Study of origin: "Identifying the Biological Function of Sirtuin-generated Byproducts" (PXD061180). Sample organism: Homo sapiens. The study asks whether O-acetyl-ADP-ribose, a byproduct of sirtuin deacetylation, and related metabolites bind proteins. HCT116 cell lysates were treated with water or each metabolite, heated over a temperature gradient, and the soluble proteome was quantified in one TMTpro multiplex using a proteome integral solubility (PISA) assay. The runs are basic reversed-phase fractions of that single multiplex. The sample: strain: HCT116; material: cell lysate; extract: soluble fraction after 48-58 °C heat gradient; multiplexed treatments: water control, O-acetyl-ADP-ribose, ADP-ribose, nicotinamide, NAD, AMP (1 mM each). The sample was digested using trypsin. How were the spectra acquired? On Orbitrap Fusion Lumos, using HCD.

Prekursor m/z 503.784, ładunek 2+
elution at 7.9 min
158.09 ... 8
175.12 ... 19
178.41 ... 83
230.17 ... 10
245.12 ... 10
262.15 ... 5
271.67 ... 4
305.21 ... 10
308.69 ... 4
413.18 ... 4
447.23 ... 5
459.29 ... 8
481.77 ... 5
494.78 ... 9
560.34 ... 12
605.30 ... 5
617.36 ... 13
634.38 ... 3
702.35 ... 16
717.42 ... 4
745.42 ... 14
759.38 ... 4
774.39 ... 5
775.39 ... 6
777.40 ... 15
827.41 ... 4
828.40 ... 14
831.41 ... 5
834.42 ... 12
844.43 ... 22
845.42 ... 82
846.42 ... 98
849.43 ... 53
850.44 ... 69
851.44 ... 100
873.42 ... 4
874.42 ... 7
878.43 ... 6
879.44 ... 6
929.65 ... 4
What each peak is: y1 175.12; y2 262.15; y4 447.23; y6 605.30; b2 459.29; b3 560.34; b4 617.36; b5 745.42; y1-NH3 158.09; y2-NH3 245.12; a5 717.42; p-H2O(2+) 494.78; tag ion 305.21
Matches:
#1 [TMTpro]-PGTGQSR [90%]
Modifications: a TMTpro tag on the N-terminus | Molecular formula: C35[13C]7H72N12[15N]2O14 | Monoisotopic mass: 1005.5528 Da | Bonds covered: 6 of 6 | Protein: PDZ and LIM domain protein 7 (PDLIM7, Q9NR12) | Location: 159-165 | Order taken from the database: none